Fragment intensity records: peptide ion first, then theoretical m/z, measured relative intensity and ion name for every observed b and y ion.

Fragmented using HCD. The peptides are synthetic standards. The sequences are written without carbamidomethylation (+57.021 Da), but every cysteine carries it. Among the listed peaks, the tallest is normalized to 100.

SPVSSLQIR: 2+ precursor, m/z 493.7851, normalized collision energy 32
703.41   100 "y(6)"
802.48   41 "y(7)"
185.09   30 "b(2)"
616.38   22 "y(5)"
450.27   18 "y(8)++"
284.16   11 "b(3)"
529.35   7 "y(4)"
175.12   6 "y(1)"
416.26   5 "y(3)"
371.19   3 "b(4)"
288.20   2 "y(2)"
899.53   2 "y(8)"

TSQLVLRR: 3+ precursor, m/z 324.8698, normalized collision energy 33
175.12   100 "y(1)"
436.28   37 "y(7)++"
328.73   18 "y(5)++"
392.76   12 "y(6)++"
272.19   11 "y(4)++"
543.37   11 "y(4)"
444.30   7 "y(3)"
656.46   6 "y(5)"
222.66   5 "y(3)++"
331.22   5 "y(2)"
189.09   3 "b(2)"

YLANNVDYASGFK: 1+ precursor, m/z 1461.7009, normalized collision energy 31
672.34   100 "y(6)"
787.36   86 "y(7)"
438.23   57 "y(4)"
509.27   51 "y(5)"
1185.55   22 "y(11)"
886.43   21 "y(8)"
351.20   19 "y(3)"
790.37   19 "b(7)"
1000.47   19 "y(9)"
1114.52   19 "y(10)"
576.28   16 "b(5)"
675.35   15 "b(6)"
277.15   11 "b(2)"
1024.47   11 "b(9)"
348.19   10 "b(3)"
953.44   10 "b(8)"
294.18   9 "y(2)"
462.23   9 "b(4)"
1168.53   7 "b(11)"
147.11   6 "y(1)"
1298.64   4 "y(12)"